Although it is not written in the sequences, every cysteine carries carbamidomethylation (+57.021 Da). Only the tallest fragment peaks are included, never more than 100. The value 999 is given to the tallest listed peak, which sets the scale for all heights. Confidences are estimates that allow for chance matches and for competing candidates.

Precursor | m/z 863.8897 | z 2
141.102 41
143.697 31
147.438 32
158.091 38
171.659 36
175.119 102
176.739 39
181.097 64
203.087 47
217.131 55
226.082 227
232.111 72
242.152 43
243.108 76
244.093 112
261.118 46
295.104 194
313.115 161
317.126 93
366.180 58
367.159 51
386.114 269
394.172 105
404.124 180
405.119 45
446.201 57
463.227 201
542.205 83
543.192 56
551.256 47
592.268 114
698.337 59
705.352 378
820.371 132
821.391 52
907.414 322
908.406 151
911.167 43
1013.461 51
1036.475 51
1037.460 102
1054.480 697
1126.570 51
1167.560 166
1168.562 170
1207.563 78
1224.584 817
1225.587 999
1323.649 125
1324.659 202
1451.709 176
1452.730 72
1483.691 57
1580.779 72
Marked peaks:
- y1, 175.119
- y4, 463.227
- y5, 592.268
- y6, 705.352
- y9, 1054.480
- y10, 1167.560
- y11, 1224.584
- y12, 1323.649
- y13, 1483.691
- b2, 244.093
- b3, 404.124
- b7, 820.371
- y1-17, 158.091
- y4-17, 446.201
- y9-18, 1036.475
- y9-17, 1037.460
- y11-17, 1207.563
- b2-18, 226.082
- b3-18, 386.114
- b5-18, 542.205
- b5-17, 543.192
- internal CVG, 317.126
- y10+i, 1168.562
- y11+i, 1225.587
Rank 1: ENCVGIFSDIENSSR
Confidence in the match: firm, 99%
Mods: only the fixed ones | Calculated mass: 1725.7628 Da | Explained intensity: 68% | Cleavages seen: 10 of 14 | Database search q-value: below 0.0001 | Protein: U3 small nucleolar RNA-associated protein 4 (UTP4, Q06679) | Protein positions: 631-645 | Species: Saccharomyces cerevisiae

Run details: Biological source: Saccharomyces cerevisiae. Recorded for this sample: method: Orbitrap Fusion Lumos, C-terminal FLAG tag dataset. The proteins were cleaved with trypsin.